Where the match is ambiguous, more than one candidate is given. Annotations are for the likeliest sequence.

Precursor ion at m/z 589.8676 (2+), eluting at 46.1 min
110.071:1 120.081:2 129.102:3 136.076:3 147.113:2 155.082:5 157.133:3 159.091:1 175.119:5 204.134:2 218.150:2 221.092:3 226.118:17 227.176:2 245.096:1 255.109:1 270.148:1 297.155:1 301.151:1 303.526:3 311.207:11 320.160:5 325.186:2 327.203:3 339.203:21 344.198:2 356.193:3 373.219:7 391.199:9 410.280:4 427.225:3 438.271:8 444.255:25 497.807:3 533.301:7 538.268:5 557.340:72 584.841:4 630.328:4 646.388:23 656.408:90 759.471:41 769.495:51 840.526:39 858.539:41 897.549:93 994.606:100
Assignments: 155.082 int(PG), 157.133 a2, 175.119 y1, 226.118 int(PGA), 311.207 a4, 339.203 b4, 356.193 y3-NH3, 373.219 y3, 427.225 y4-NH3, 438.271 int(PGALV), 444.255 y4, 497.807 y10++, 557.340 y5, 656.408 y6, 769.495 y7, 840.526 y8, 897.549 y9, 994.606 y10
Candidate sequences: {"ALPGALVLAPTR": "99%"}
PTMs: none
Theoretical neutral mass: 1177.7183 Da
Precursor mass error: +2.0 ppm
Intensity explained: 75%
Bonds covered: 9 of 11
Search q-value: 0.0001
Source protein: RNA helicase (CHLRE_10g427700v5, A0A2K3D9L7)
Position in protein: 239-250
Organism: Chlamydomonas reinhardtii
Measured neutral mass: 1177.721 Da

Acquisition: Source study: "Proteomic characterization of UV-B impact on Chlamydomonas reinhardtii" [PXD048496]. The sample was sourced from Chlamydomonas reinhardtii. The digest was prepared with trypsin. Acquisition instrument: Q Exactive HF.